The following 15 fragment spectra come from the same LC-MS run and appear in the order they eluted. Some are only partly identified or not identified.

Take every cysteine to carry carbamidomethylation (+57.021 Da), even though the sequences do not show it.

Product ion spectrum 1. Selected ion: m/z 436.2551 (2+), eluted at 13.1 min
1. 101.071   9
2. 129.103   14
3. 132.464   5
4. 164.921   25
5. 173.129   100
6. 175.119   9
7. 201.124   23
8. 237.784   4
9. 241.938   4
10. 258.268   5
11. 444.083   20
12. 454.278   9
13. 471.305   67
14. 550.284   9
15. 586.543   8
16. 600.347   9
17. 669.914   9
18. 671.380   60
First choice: TVAEPAKR - firm
Theoretical neutral mass: 870.4923 Da
Matched intensity: 71%
Assignments: 175.119: y(1); 471.305: y(4); 600.347: y(5); 671.380: y(6); 201.124: b(2); 454.278: y(4)-17; 173.129: a(2)

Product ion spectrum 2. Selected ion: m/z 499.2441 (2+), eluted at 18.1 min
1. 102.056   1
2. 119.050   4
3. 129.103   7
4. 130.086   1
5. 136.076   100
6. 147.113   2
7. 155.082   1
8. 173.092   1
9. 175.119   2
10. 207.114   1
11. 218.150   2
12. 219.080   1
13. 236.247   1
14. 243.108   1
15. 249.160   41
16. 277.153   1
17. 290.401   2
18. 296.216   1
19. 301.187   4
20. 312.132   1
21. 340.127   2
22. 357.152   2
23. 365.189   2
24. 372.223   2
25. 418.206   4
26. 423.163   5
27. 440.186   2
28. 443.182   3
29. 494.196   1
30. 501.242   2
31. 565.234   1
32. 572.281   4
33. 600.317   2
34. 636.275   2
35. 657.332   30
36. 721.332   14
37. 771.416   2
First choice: YIGGGNAM[Oxidation]AK - good
Theoretical neutral mass: 996.4699 Da
Matched intensity: 81%
Assignments: 147.113: y(1); 218.150: y(2); 365.189: y(3); 721.332: y(8); 277.153: b(2); 129.103: y(1)-18; 130.086: y(1)-17; 301.187: y(3)-64; 372.223: y(4)-64; 657.332: y(8)-64; 249.160: a(2); 219.080: internal AM[Oxidation]; 243.108: internal GNA; 136.076: imm Y

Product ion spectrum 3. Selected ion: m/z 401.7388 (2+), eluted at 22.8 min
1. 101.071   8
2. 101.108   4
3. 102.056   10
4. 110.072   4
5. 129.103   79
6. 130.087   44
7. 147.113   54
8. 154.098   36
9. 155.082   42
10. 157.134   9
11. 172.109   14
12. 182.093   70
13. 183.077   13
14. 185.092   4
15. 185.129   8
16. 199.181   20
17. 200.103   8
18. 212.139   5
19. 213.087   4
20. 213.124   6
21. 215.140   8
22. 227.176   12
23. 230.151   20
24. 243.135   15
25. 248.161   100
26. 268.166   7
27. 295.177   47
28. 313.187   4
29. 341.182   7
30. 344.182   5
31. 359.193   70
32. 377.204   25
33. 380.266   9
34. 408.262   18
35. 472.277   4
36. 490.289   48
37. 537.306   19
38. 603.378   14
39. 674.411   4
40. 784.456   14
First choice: QAIIETK - firm
Theoretical neutral mass: 801.4596 Da
Matched intensity: 84%
Assignments: 147.113: y(1); 248.161: y(2); 377.204: y(3); 490.289: y(4); 603.378: y(5); 674.411: y(6); 200.103: b(2); 313.187: b(3); 129.103: y(1)-18; 130.087: y(1)-17; 230.151: y(2)-18; 359.193: y(3)-18; 472.277: y(4)-18; 182.093: b(2)-18; 183.077: b(2)-17; 295.177: b(3)-18; 408.262: b(4)-18; 537.306: b(5)-18; 101.071: a(1); 172.109: a(2); 157.134: internal AI-28; 185.129: internal AI; 199.181: internal II-28; 215.140: internal IE-28; 227.176: internal II; 243.135: internal IE; 344.182: internal IET; 101.108: imm K; 102.056: imm E

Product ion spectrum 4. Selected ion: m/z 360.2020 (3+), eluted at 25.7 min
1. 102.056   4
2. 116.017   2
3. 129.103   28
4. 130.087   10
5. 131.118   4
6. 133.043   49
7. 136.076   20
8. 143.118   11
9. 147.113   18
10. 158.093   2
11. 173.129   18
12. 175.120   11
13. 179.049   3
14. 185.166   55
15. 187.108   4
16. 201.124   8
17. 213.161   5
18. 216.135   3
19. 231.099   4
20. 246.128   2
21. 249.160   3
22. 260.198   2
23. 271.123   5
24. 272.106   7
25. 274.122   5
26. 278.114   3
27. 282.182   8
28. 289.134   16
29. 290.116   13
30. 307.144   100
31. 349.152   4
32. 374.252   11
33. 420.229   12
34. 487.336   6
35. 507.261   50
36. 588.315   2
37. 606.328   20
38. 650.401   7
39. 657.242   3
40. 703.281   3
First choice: AVEEYIAKR - good
Theoretical neutral mass: 1077.5819 Da
Matched intensity: 13%
Assignments: 175.120: y(1); 374.252: y(3); 487.336: y(4); 650.401: y(5); 158.093: y(1)-17; 143.118: a(2); 102.056: imm E; 136.076: imm Y

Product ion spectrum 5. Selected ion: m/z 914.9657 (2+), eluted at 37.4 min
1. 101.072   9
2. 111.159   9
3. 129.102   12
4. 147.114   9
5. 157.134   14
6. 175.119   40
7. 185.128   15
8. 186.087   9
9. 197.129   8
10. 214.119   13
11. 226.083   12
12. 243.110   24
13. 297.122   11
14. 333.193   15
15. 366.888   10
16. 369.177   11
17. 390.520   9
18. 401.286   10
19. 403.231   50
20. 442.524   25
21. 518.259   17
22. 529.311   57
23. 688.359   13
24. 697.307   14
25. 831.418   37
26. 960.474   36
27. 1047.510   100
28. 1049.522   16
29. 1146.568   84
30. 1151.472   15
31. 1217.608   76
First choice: AIGQNQAVSNSAGIDVER - firm
Theoretical neutral mass: 1827.9075 Da
Matched intensity: 62%
Assignments: 175.119: y(1); 403.231: y(3); 518.259: y(4); 688.359: y(6); 960.474: y(9); 1047.510: y(10); 1146.568: y(11); 1217.608: y(12); 185.128: b(2); 157.134: a(2); 186.087: internal GQ; 243.110: internal QN; 101.072: imm Q

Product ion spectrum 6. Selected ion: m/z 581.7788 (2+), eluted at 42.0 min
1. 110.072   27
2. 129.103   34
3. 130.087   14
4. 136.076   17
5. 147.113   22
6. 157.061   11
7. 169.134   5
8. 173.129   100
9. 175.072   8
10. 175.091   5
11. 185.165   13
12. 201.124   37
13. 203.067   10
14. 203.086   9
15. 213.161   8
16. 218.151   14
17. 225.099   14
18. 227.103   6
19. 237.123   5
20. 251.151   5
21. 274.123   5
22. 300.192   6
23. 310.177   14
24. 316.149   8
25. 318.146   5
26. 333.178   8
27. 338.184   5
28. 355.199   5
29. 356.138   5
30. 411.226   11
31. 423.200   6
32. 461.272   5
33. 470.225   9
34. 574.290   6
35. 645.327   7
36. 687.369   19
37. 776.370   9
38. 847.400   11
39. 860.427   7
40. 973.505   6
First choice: SDIAMAYTYK - firm
Theoretical neutral mass: 1161.5376 Da
Matched intensity: 34%
Assignments: 147.113: y(1); 310.177: y(2); 411.226: y(3); 574.290: y(4); 645.327: y(5); 776.370: y(6); 847.400: y(7); 203.067: b(2); 316.149: b(3); 129.103: y(1)-18; 130.087: y(1)-17; 175.072: a(2); 274.123: internal AMA; 136.076: imm Y
Looks chimeric with: SLVLMSHLGDPEKDAK (3+, m/z 580.64): 201.124: b(2); 218.151: y(2); 300.192: b(3); 333.178: y(3); 461.272: y(4); 687.369: y(6)

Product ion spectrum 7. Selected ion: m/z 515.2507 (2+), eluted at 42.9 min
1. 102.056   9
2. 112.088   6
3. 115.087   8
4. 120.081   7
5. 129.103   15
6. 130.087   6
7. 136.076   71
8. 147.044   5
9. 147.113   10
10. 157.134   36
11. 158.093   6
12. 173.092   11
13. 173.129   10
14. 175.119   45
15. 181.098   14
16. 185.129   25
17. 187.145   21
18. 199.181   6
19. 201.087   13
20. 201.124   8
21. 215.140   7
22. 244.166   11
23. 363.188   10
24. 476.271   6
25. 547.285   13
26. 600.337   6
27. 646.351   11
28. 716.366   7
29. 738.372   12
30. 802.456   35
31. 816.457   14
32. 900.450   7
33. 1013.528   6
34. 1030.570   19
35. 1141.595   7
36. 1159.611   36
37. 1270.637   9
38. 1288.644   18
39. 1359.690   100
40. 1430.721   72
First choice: YQFDLSEK - firm
Theoretical neutral mass: 1028.4815 Da
Matched intensity: 20%
Assignments: 147.113: y(1); 363.188: y(3); 476.271: y(4); 738.372: y(6); 129.103: y(1)-18; 130.087: y(1)-17; 102.056: imm E; 120.081: imm F; 136.076: imm Y
Looks chimeric with: LAAEELDRVGLSDR (3+, m/z 515.28): 175.119: y(1); 185.129: b(2); 547.285: y(5); 646.351: y(6); 802.456: y(7); 1030.570: y(9); 1159.611: y(10); 1288.644: y(11); 1359.690: y(12); 1430.721: y(13)

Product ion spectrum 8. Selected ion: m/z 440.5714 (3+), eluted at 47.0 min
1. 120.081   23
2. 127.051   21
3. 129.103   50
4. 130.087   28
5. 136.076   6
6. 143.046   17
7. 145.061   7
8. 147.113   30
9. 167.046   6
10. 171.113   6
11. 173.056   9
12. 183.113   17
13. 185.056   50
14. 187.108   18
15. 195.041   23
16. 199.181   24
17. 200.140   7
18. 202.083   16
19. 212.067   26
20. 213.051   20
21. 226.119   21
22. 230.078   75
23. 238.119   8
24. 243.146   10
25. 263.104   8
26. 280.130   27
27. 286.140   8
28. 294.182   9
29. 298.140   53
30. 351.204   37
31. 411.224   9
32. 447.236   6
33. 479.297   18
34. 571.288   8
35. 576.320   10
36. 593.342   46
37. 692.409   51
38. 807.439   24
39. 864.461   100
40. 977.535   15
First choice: DNLLGDVNKGFK - firm
Theoretical neutral mass: 1318.6881 Da
Matched intensity: 64%
Assignments: 147.113: y(1); 294.182: y(2); 351.204: y(3); 479.297: y(4); 593.342: y(5); 692.409: y(6); 807.439: y(7); 864.461: y(8); 230.078: b(2); 129.103: y(1)-18; 130.087: y(1)-17; 576.320: y(5)-17; 212.067: b(2)-18; 213.051: b(2)-17; 202.083: a(2); 145.061: internal GD-28; 171.113: internal LG; 173.056: internal GD; 243.146: internal NK; 286.140: internal LGD; 447.236: internal NKGF; 120.081: imm F

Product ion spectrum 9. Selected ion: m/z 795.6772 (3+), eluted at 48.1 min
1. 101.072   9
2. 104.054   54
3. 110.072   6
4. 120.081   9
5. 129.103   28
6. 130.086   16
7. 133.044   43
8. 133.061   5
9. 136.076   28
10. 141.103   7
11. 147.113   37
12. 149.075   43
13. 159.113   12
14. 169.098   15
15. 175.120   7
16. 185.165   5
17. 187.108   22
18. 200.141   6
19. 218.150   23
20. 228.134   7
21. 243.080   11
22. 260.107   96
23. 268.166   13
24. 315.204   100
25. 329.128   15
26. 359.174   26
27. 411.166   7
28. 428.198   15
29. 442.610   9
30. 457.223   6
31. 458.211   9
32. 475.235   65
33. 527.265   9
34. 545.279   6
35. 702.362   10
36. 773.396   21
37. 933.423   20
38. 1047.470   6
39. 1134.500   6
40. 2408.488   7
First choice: MQVSVLDCTGCSNCANICPAK - firm
Theoretical neutral mass: 2384.0051 Da
Matched intensity: 83%
Assignments: 147.113: y(1); 218.150: y(2); 315.204: y(3); 475.235: y(4); 702.362: y(6); 1047.470: y(9); 1134.500: y(10); 260.107: b(2); 359.174: b(3); 545.279: b(5); 773.396: b(7); 933.423: b(8); 129.103: y(1)-18; 130.086: y(1)-17; 200.141: y(2)-18; 457.223: y(4)-18; 458.211: y(4)-17; 243.080: b(2)-17; 428.198: b(4)-18; 527.265: b(5)-18; 141.103: internal PA-28; 159.113: internal VS-28; 169.098: internal PA; 187.108: internal VS; 228.134: internal QV; 329.128: internal CPA; 101.072: imm Q; 104.054: imm M; 133.044: imm C(cam)

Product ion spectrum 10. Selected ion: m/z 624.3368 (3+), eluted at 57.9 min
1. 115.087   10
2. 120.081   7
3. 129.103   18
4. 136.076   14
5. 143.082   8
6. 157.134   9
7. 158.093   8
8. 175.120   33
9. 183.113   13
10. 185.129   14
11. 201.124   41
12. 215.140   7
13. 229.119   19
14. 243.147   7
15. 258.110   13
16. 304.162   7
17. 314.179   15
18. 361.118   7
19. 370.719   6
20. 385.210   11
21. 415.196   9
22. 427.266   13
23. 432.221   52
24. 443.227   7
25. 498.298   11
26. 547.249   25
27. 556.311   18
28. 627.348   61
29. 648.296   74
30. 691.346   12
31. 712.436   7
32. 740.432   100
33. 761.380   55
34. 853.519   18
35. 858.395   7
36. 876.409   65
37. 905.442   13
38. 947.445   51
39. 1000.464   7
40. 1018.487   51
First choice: NKAEIALLAADLTDQER - firm
Theoretical neutral mass: 1869.9796 Da
Matched intensity: 91%
Assignments: 175.120: y(1); 304.162: y(2); 432.221: y(3); 547.249: y(4); 648.296: y(5); 761.380: y(6); 876.409: y(7); 947.445: y(8); 1018.487: y(9); 243.147: b(2); 314.179: b(3); 443.227: b(4); 556.311: b(5); 627.348: b(6); 740.432: b(7); 370.719: b(7)^2+; 853.519: b(8); 427.266: b(8)^2+; 498.298: b(10)^2+; 158.093: y(1)-17; 415.196: y(3)-17; 858.395: y(7)-18; 1000.464: y(9)-18; 712.436: a(7); 115.087: internal AA-28; 143.082: internal AA; 157.134: internal IA-28; 185.129: internal IA; 201.124: internal DL-28; 215.140: internal LT; 229.119: internal DL; 258.110: internal QE; 385.210: internal AEIA

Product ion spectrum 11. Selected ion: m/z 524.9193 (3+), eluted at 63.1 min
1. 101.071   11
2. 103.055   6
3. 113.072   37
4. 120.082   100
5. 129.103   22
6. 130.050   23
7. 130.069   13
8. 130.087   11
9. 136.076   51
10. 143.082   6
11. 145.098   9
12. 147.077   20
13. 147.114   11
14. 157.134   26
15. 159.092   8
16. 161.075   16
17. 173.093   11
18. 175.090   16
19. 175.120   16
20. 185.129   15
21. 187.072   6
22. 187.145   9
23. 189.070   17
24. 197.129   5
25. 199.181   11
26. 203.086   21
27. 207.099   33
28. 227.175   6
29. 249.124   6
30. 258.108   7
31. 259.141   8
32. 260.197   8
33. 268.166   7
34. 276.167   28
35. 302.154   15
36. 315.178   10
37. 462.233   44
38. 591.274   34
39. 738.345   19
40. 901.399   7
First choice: GMLLAADYFEGETR - firm
Theoretical neutral mass: 1571.7290 Da
Matched intensity: 59%
Assignments: 175.120: y(1); 276.167: y(2); 462.233: y(4); 591.274: y(5); 738.345: y(6); 901.399: y(7); 189.070: b(2); 302.154: b(3); 259.141: y(2)-17; 161.075: a(2); 143.082: internal AA; 157.134: internal LA-28; 185.129: internal LA; 187.072: internal AD; 199.181: internal LL-28; 227.175: internal LL; 258.108: internal AAD; 120.082: imm F; 136.076: imm Y

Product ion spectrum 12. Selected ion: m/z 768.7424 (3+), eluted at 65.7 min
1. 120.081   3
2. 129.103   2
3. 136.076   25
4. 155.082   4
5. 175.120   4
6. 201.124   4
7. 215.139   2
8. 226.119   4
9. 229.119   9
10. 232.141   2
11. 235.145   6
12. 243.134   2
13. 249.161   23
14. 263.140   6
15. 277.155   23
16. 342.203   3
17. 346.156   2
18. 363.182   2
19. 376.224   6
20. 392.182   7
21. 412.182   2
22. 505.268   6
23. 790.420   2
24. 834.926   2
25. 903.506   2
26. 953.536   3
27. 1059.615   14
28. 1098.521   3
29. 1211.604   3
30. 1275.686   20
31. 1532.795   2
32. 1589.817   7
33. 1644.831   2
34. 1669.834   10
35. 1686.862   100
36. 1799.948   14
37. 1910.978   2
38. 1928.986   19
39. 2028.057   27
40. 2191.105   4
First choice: IYVEIPGAADTDRINSIIMGR - firm
Theoretical neutral mass: 2303.1944 Da
Matched intensity: 96%
Assignments: 175.120: y(1); 232.141: y(2); 363.182: y(3); 790.420: y(7); 903.506: y(8); 1059.615: y(9); 1275.686: y(11); 1532.795: y(14); 1589.817: y(15); 1686.862: y(16); 1799.948: y(17); 1928.986: y(18); 2028.057: y(19); 2191.105: y(20); 277.155: b(2); 376.224: b(3); 505.268: b(4); 346.156: y(3)-17; 1669.834: y(16)-17; 834.926: y(16)-18^2+; 1910.978: y(18)-18; 249.161: a(2); 155.082: internal PG; 201.124: internal SI; 215.139: internal EI-28; 226.119: internal PGA; 229.119: internal VE; 235.145: internal YV-28; 243.134: internal EI; 263.140: internal YV; 342.203: internal VEI; 392.182: internal YVE; 412.182: internal PGAAD; 136.076: imm Y

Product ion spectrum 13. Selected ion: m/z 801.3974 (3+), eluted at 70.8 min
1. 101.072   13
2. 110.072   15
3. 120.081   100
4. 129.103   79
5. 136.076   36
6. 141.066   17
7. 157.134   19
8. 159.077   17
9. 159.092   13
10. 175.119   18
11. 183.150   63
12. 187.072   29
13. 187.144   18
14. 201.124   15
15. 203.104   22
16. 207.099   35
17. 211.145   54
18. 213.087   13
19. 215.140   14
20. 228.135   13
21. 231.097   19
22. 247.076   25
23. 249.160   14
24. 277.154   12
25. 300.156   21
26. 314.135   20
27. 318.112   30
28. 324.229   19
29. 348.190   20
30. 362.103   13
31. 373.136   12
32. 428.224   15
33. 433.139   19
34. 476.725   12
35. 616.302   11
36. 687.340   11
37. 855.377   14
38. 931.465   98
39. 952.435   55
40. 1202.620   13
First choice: LYAINPEAGFFGVAPGTSDFSNK - tentative
Assignments: 855.377: y(8); 952.435: y(9); 476.725: y(9)^2+; 277.154: b(2); 348.190: b(3); 129.103: y(1)-18; 249.160: a(2); 228.135: internal GVA; 120.081: imm F; 136.076: imm Y
Looks chimeric with: ADMDALPILEETGLPFASTHSGK (3+, m/z 800.73): 187.072: b(2); 318.112: b(3); 428.224: y(4); 433.139: b(4); 616.302: y(6); 687.340: y(7); 931.465: y(9); 1202.620: y(12)

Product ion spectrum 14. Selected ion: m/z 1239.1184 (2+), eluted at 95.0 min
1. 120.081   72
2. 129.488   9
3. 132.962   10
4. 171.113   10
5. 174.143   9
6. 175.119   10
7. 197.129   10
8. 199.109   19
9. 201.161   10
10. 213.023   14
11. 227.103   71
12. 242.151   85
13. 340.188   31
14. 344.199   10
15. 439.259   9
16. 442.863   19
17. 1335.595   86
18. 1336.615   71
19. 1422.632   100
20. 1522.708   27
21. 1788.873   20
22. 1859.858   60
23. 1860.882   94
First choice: GALFLDPELVSPYEFFQYWR - good
Theoretical neutral mass: 2476.2103 Da
Matched intensity: 61%
Assignments: 175.119: y(1); 1335.595: y(9); 1422.632: y(10); 1860.882: y(14); 242.151: b(3); 227.103: internal PE; 120.081: imm F

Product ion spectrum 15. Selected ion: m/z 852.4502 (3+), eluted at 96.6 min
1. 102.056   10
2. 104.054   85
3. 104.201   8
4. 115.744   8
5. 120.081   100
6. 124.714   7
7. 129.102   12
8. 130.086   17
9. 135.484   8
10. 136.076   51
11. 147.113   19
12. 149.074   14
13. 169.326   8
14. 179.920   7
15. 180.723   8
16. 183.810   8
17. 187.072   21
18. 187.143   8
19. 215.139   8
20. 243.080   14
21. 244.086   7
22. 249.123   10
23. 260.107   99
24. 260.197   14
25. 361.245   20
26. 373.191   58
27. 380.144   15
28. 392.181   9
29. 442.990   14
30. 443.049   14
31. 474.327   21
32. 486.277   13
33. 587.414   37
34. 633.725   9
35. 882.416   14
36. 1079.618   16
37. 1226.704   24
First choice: MQLINGNQMGELFTDYILLTLK - good
Theoretical neutral mass: 2554.3175 Da
Matched intensity: 83%
Assignments: 147.113: y(1); 260.197: y(2); 361.245: y(3); 474.327: y(4); 587.414: y(5); 1226.704: y(10); 260.107: b(2); 373.191: b(3); 486.277: b(4); 129.102: y(1)-18; 130.086: y(1)-17; 243.080: b(2)-17; 882.416: b(8)-17; 187.072: internal GE; 187.143: internal LT-28; 215.139: internal LT; 249.123: internal FT; 380.144: internal TDY; 392.181: internal DYI; 102.056: imm E; 104.054: imm M; 120.081: imm F; 136.076: imm Y

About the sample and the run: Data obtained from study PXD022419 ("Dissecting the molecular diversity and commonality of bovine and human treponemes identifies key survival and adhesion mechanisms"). The sample: material: cell pellet. Cleaved with trypsin. Mass spectrometer: Q Exactive.